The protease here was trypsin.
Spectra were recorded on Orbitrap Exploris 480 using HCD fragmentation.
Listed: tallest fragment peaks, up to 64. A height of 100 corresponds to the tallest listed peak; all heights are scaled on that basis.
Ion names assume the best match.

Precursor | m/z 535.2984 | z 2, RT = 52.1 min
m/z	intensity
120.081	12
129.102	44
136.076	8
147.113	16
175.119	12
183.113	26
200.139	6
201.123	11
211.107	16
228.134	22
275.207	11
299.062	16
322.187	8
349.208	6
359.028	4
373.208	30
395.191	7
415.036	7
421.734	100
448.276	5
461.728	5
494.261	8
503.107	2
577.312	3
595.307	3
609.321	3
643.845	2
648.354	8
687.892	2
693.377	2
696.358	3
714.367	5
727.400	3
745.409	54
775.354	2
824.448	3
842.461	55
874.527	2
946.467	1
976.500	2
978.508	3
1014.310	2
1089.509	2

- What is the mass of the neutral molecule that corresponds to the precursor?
  Taking the proton mass 1.00728 off the m/z and then multiplying by 2 gives 1068.582 Da.

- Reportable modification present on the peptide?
  None.

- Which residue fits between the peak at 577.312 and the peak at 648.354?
  That is a gap of 71.042, so it matches alanine (A) (residue mass 71.037).

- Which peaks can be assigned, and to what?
  * 421.734 = y8^2
* 842.461 = y8
* 745.409 = y7
* 129.102 = y1-H2O
* 373.208 = y7^2
* 183.113 = int(VT-H2O)
* 228.134 = b2
* 147.113 = y1
* 211.107 = b2-NH3
* 201.123 = int(VT)
* 648.354 = y6
* 494.261 = int(PPAEV)
* 395.191 = int(PPAE)
* 200.139 = a2
* 349.208 = y3
* 448.276 = y4
* 577.312 = y5
* 824.448 = y8-H2O
* 595.307 = int(PPAEVT)
* 727.400 = y7-H2O

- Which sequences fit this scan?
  {"LNPPAEVTTK": "99%"}

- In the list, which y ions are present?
  y1, y3, y4, y5, y6, y7 and y8.

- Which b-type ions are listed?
  b2.

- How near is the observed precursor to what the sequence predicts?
  The m/z should be 535.2980 in theory, so the error is +0.7 ppm.